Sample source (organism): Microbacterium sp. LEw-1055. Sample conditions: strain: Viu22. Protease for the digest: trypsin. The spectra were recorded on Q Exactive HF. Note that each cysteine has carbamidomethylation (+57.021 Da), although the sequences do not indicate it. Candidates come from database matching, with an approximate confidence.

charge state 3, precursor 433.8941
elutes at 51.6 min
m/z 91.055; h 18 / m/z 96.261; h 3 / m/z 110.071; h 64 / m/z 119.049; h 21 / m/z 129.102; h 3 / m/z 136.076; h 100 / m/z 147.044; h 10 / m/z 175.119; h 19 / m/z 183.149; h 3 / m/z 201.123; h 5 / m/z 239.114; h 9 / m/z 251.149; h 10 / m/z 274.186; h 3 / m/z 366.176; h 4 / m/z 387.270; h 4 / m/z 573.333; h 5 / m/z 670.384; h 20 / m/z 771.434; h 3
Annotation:
| m/z | ion |
|---|---|
| 175.119 | y1 +R |
| 274.186 | y2 +V |
| 387.270 | y3 +L |
| 573.333 | y5 +GE |
| 670.384 | y6 +P |
| 771.434 | y7 +T |
| 239.114 | int. HT |
| 251.149 | int. LH |
| 366.176 | int. DLH |
| 110.071 | Imm-H |
| 136.076 | Imm-Y |
Best hit: YDLHTPGELVR
Confidence in the match: 0.99
Chemical formula: C58H90N16O18; Monoisotopic mass: 1298.6619 Da; Neutral mass: 1298.660 Da